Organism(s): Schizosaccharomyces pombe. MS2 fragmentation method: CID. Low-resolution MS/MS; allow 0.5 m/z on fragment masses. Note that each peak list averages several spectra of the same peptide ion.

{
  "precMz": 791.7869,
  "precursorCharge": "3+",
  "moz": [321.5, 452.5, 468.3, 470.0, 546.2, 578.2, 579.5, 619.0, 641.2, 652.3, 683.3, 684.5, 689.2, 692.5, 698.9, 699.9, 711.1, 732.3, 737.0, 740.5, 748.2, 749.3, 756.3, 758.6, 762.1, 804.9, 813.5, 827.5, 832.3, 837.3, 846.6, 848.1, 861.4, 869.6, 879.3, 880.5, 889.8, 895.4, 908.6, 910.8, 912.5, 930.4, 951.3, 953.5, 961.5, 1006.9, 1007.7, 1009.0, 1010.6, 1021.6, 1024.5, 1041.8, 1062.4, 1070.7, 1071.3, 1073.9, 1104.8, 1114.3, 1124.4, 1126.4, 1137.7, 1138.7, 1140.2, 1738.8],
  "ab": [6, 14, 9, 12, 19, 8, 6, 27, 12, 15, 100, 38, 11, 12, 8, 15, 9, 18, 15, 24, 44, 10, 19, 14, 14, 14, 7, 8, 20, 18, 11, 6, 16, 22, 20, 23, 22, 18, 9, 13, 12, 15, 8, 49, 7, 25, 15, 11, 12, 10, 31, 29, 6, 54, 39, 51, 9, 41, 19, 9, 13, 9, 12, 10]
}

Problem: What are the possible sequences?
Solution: VKPILSLQPM(+15.99)ILEVLSQYASK [99%]

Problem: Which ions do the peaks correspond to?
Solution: y4 (468.3), y5-18 (578.2), b11(2+) (619.0), y6 (683.3), y13(2+) (748.2), b8-18 (861.4), b16-18(2+) (880.5), b16(2+) (889.8), y8 (895.4), b17(2+) (953.5), y9 (1024.5), b19(2+) (1070.7), y19(2+) (1073.9), b20(2+) (1114.3), y20(2+) or y10 (1137.7)

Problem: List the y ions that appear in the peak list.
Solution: y4, y6, y8, y9, y13 and y19.

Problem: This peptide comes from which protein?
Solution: Importin subunit beta-5 (kap114, Q10297), residues 533 to 553.

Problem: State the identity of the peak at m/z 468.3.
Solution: It is y4 at m/z 468.3: the last 4 residues (YASK), charge 1+.